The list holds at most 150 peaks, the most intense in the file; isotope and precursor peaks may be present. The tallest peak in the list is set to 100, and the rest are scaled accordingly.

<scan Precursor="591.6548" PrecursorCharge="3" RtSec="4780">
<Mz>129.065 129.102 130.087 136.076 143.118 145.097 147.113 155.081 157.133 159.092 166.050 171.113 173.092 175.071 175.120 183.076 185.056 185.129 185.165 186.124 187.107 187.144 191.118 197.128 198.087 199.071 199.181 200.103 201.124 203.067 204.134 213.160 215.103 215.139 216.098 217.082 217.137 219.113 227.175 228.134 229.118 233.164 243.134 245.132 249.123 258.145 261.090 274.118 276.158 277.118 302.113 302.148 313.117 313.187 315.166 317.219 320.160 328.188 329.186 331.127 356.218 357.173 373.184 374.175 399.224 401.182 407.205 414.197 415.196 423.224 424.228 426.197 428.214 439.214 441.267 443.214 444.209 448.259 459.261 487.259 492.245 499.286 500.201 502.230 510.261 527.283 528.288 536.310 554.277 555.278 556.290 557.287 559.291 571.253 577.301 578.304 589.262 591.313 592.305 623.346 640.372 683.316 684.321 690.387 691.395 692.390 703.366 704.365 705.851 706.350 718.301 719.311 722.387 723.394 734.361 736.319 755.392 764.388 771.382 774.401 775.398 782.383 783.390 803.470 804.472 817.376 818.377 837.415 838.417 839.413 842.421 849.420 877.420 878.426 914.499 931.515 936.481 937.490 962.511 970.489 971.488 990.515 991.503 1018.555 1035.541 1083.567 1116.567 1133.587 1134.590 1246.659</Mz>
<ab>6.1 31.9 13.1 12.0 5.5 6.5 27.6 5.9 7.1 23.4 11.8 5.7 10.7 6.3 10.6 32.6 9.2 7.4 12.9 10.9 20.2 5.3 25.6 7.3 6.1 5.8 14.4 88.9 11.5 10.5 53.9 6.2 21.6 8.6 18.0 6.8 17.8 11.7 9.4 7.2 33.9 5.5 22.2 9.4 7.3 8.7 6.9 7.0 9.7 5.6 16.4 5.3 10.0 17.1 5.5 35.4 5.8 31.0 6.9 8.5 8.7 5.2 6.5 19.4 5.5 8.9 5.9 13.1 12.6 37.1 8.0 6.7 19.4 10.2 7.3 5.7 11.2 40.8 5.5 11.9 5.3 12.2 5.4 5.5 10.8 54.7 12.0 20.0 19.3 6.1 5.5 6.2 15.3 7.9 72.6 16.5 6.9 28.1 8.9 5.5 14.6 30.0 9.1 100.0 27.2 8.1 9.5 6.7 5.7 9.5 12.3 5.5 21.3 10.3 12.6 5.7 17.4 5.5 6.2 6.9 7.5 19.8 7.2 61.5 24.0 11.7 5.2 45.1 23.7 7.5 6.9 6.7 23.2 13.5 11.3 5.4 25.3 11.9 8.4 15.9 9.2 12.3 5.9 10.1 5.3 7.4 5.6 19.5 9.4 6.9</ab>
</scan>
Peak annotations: y1 +K = 147.113; y2 +G = 204.134; y3 +L = 317.219; y4 +M = 448.259; y5 +E = 577.301; y6 +I = 690.387; y7 +L = 803.470; y9 +SQ = 1018.555; y10 +D = 1133.587; b2 +AQ = 200.103; b3 +I = 313.187; b4 +D = 428.214; b5 +V = 527.283; b6 +I = 640.372; b7 +D = 755.392; b8 +S = 842.421; b9 +Q = 970.489; b10 +L = 1083.567; y1-H2O = 129.102; y1-NH3 = 130.087; y2-H2O = 186.124; y2-NH3 = 187.107; y5-H2O = 559.291; y8-NH3 = 914.499; y10-NH3 = 1116.567; b2-NH3 = 183.076; b5-NH3 = 510.261; b6-NH3 = 623.346; a5 = 499.286; internal LG-CO = 143.118; internal LG = 171.113; internal DS-CO = 175.071; internal DS-H2O = 185.056; internal VI-CO = 185.165; internal SQ-H2O = 198.087; internal LI-CO = 199.181; internal ID-CO = 201.124; internal DS = 203.067; internal VI = 213.160; internal DV = 215.103; internal IE-CO = 215.139; internal SQ = 216.098; internal ML-CO = 217.137; internal LI = 227.175; internal ID = 229.118; internal IE = 243.134; internal ML = 245.132; internal EM = 261.090; internal DSQ-H2O = 313.117; internal IDV = 328.188; internal DSQ = 331.127; internal LIE = 356.218; internal IEM = 374.175; internal DVID = 443.214; internal IDSQ = 444.209; internal LIEM = 487.259; b5 isotope = 528.288; y5 isotope = 578.304; y6 isotope = 691.395; y7 isotope = 804.472; b9 isotope = 971.488; y10 isotope = 1134.590
Proposed peptide: AQIDVIDSQLIEMLGK
Posterior probability: 0.99
Lower-ranked matches: n/a
Modifications: none
Precursor mass error: +2.0 ppm
Share of listed intensity explained: 58%
Backbone bonds with an ion: 14 of 15
Precursor neutral mass: 1771.943 Da

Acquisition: The sample originates from Maribacter sp. MAR_2009_72. Conditions of this sample: strain: MAR_2009_72 (DSM 29384); material: cells; medium: HaHa_100V with 0.3 g/L casamino acids; treatment: galactose; dose: 2 g/L; time: harvest at OD600 0.25. Cleavage enzyme: trypsin. The peptide ions were fragmented by HCD; the mass spectrometer was Q Exactive HF.